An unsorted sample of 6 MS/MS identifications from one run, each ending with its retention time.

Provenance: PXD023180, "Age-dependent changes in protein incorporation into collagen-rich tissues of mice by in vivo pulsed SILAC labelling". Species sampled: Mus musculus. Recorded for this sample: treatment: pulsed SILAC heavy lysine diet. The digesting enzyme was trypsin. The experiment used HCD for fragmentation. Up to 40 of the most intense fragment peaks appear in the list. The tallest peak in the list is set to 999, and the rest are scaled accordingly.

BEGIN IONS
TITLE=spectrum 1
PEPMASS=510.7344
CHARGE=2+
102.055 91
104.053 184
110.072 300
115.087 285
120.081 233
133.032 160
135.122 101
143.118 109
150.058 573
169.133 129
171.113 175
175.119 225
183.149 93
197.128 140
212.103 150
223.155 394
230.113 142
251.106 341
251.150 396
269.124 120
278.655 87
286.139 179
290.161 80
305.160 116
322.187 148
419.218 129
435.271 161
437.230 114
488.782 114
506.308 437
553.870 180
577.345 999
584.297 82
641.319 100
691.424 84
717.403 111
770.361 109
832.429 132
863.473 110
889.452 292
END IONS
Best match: HIWFGETM (prob. 99%)
Peaks accounted for: 102.055 = imm. E, 104.053 = imm. M, 110.072 = imm. H, 120.081 = imm. F, 150.058 = y1, 223.155 = a2, 251.106 = y2, 251.150 = b2, 419.218 = b3-H2O, 437.230 = b3, 584.297 = b4, 641.319 = b5, 770.361 = b6
Eluted at 49.8 min

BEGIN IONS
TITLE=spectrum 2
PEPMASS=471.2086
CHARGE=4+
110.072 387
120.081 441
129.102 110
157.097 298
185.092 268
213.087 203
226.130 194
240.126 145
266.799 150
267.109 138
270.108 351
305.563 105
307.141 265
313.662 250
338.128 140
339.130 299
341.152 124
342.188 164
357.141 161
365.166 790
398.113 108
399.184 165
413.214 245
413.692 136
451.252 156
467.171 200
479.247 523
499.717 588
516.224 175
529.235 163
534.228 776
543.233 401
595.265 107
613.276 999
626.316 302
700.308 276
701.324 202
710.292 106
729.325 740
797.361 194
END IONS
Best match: RGQHFCPDGSPSPCHEK (prob. 99%)
Peaks accounted for: 110.072 = imm. H, 120.081 = imm. F, 129.102 = y1-H2O, 157.097 = internal-SP-CO, 185.092 = internal-SP, 213.087 = internal-PD, 240.126 = b4 2+, 267.109 = internal-HE, 270.108 = internal-PDG, 307.141 = y5 2+, 313.662 = b5 2+, 338.128 = internal-PCH, 342.188 = b3, 357.141 = internal-PDGS, 365.166 = b6 2+, 399.184 = y7 2+, 413.214 = y3, 413.692 = b7 2+, 451.252 = a4, 467.171 = internal-PCHE, 479.247 = b4, 499.717 = b9 2+, 516.224 = y4, 534.228 = b10-H2O 2+, 543.233 = b10 2+, 595.265 = y5-H2O, 613.276 = y5, 626.316 = b5, 700.308 = y6, 729.325 = b6, 797.361 = y7
Eluted at 23.1 min

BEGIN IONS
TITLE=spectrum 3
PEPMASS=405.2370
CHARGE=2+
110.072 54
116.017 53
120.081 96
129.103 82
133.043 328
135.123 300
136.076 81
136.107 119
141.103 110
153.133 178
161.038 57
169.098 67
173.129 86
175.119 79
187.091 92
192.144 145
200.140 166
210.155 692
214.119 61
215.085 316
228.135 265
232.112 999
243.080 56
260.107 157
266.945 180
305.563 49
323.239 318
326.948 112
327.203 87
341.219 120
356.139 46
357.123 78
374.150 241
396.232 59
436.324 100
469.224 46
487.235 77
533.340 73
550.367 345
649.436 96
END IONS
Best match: C[Carbamidomethyl]VNLIGK[Label:13C(6)] (prob. 99%)
Peaks accounted for: 133.043 = a1, 135.123 = y1-H2O, 136.107 = y1-NH3, 153.133 = y1, 192.144 = y2-H2O, 200.140 = internal-NL-CO, 210.155 = y2, 214.119 = internal-VN, 228.135 = internal-NL, 232.112 = a2, 260.107 = b2, 323.239 = y3, 327.203 = internal-VNL, 341.219 = internal-NLI, 356.139 = b3-H2O, 357.123 = b3-NH3, 374.150 = b3, 396.232 = precursor-H2O 2+, 436.324 = y4, 469.224 = b4-H2O, 487.235 = b4, 533.340 = y5-NH3, 550.367 = y5, 649.436 = y6
Eluted at 31.0 min

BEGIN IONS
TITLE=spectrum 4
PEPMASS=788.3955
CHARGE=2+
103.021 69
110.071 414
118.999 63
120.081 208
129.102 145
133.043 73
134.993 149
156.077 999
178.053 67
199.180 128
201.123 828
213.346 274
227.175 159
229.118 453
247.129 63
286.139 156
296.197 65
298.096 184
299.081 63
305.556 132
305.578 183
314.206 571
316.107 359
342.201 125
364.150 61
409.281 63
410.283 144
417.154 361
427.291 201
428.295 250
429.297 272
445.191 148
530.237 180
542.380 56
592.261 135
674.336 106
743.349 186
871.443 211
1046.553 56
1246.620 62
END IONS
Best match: DLTDFLKNVLTC[Carbamidomethyl]H (prob. 99%)
Peaks accounted for: 110.071 = imm. H, 120.081 = imm. F, 133.043 = imm. C(cam), 156.077 = y1, 201.123 = a2, 229.118 = b2, 296.197 = internal-VLT-H2O, 298.096 = y2-H2O, 314.206 = internal-VLT, 316.107 = y2, 364.150 = internal-TDF, 417.154 = y3, 445.191 = b4, 530.237 = y4, 592.261 = b5, 674.336 = y11 2+, 743.349 = y6, 871.443 = y7, 1046.553 = b9, 1246.620 = y10
Eluted at 74.5 min

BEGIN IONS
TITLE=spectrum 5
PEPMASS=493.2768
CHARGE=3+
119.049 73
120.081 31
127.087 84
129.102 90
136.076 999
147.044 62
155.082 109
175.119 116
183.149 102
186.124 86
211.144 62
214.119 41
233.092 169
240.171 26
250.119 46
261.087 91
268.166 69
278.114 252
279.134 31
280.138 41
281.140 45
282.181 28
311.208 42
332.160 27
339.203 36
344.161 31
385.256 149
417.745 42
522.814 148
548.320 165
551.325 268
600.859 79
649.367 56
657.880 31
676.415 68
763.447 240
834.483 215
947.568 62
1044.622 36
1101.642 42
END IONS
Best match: YNVGPLASKYPLR (prob. 99%)
Peaks accounted for: 127.087 = internal-GP-CO, 136.076 = imm. Y, 155.082 = internal-GP, 175.119 = y1, 183.149 = internal-PL-CO, 186.124 = internal-NV-CO, 211.144 = internal-PL, 214.119 = internal-NV, 250.119 = a2, 261.087 = b2-NH3, 268.166 = internal-GPL, 278.114 = b2, 282.181 = internal-PLA, 339.203 = internal-GPLA, 385.256 = y3, 417.745 = y7 2+, 522.814 = y9 2+, 548.320 = y4, 551.325 = y10 2+, 600.859 = y11 2+, 649.367 = y12-NH3 2+, 657.880 = y12 2+, 676.415 = y5, 763.447 = y6, 834.483 = y7, 947.568 = y8, 1044.622 = y9, 1101.642 = y10
Eluted at 38.8 min

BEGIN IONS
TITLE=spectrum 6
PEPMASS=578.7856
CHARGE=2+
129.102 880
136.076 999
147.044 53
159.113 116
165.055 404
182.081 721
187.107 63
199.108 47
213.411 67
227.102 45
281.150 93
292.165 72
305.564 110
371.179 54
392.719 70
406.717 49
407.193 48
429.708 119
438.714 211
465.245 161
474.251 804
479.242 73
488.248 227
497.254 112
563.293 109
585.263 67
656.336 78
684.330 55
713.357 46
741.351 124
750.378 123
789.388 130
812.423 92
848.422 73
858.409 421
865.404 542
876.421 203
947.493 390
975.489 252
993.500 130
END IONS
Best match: YKDRPESVY (prob. 99%)
Peaks accounted for: 136.076 = imm. Y, 159.113 = internal-SV-CO, 182.081 = y1, 187.107 = internal-SV, 199.108 = internal-PE-CO, 227.102 = internal-PE, 281.150 = y2, 292.165 = b2, 407.193 = b3, 429.708 = b7-H2O 2+, 438.714 = b7 2+, 479.242 = b8-H2O 2+, 488.248 = b8 2+, 497.254 = y8 2+, 563.293 = b4, 750.378 = y6, 789.388 = b6, 848.422 = a7, 858.409 = b7-H2O, 865.404 = y7, 876.421 = b7, 947.493 = a8, 975.489 = b8, 993.500 = y8
Eluted at 25.7 min